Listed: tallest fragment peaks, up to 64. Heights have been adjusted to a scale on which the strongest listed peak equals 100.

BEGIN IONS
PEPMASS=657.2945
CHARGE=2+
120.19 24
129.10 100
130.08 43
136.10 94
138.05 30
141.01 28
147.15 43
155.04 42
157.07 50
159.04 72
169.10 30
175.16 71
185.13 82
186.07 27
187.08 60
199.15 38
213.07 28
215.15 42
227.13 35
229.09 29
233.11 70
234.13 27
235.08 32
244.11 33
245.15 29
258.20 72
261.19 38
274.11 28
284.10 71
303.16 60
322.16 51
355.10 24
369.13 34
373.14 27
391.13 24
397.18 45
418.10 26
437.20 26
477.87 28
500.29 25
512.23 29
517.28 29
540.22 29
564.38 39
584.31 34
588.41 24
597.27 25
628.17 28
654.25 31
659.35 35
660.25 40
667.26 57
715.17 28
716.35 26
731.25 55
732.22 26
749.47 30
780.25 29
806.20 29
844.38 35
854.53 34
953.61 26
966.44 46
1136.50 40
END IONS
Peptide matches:
1. GEPGEIFFDM(+15.99)R (0.99)
Mods: oxidation on M10
Calculated mass: 1312.5758 Da
Precursor error: -1.0 ppm
Matched intensity: 25%
Backbone bonds with an ion: 8 of 10
From protein: Collagen alpha-1(IV) chain (Col4a1, P02463)
Protein's organism: Mus musculus
Precursor neutral mass: 1312.574 Da
Residues whose order the peaks leave open: G1-E2, G4-E5
Peak labels: 120.19 -> imm. F, 157.07 -> y1-H2O, 159.04 -> a2, 169.10 -> b2-H2O, 175.16 -> y1, 187.08 -> b2, 284.10 -> b3, 322.16 -> y2, 437.20 -> y3, 564.38 -> y9^2, 584.31 -> y4, 731.25 -> y5, 732.22 -> y5 M+1, 844.38 -> y6

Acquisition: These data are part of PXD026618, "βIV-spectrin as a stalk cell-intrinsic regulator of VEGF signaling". The sample analysed here came from Mus musculus. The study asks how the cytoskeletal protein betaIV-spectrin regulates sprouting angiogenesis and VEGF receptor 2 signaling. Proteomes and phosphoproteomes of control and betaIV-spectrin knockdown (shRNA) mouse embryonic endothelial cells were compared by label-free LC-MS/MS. Conditions of this sample: material: endothelial cells. Acquired on Orbitrap Fusion Lumos. Fragment m/z values are accurate only to about 0.5.